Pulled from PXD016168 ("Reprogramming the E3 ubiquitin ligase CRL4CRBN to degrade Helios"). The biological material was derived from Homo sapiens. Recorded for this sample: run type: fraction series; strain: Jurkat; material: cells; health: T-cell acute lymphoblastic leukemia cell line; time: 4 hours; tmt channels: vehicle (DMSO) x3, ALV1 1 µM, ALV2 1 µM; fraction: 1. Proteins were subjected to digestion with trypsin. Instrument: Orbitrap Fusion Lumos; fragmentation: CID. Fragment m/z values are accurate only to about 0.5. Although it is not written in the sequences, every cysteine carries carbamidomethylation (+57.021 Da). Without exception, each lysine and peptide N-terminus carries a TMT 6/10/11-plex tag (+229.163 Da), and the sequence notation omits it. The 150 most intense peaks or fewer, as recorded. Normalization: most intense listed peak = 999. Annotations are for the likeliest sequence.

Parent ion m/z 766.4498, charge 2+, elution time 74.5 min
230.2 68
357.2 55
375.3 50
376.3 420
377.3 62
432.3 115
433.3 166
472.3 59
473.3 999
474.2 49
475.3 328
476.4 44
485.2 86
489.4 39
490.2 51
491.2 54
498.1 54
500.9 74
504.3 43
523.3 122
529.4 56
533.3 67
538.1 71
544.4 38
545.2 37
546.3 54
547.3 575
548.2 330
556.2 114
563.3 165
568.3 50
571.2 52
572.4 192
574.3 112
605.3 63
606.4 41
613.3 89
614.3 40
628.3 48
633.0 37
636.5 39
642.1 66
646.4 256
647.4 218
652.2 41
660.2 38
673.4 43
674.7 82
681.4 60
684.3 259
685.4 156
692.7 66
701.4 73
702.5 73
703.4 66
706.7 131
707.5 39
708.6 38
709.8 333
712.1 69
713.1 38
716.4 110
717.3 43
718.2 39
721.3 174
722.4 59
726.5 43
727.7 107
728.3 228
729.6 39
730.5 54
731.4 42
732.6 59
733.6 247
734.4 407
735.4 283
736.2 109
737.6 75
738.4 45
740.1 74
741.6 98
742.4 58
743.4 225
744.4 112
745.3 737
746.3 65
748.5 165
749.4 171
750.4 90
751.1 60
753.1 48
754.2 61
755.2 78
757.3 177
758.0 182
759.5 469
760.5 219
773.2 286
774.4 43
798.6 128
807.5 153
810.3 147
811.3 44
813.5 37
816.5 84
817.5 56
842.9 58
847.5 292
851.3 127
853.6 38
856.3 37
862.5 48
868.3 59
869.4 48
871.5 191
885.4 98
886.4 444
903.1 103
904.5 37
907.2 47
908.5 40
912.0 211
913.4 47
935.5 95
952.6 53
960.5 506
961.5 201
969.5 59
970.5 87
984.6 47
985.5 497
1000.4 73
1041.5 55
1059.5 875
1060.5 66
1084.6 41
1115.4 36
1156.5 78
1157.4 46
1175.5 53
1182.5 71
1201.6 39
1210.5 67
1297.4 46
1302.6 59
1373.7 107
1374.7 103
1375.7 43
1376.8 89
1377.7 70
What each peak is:
473.3 → y2
1059.5 → b7
960.5 → b6
376.3 → y1
734.4 → b4
847.5 → b5
961.5 → b6 isotope
572.4 → y3
757.3 → parent-H2O++
798.6 → y5
716.4 → b4-H2O
1156.5 → b8
1060.5 → b7 isotope
605.3 → b3
377.3 → y1 isotope
491.2 → b2
474.2 → y2 isotope
1157.4 → b8 isotope
1201.6 → y8
Sequences that fit:
1) TCNEIIVPK: near certain, 99%
PTMs: only the fixed ones; Chemical formula: C62[13C]8H120N14[15N]2O19S; Calculated mass: 1530.8845 Da; Precursor error: +0.3 ppm; Bonds covered: 8 of 8; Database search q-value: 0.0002; Protein match: Hemogen (HEMGN, Q9BXL5); Residues: 328-336; Taxon: Homo sapiens; Neutral mass: 1530.885 Da; Order taken from the database: none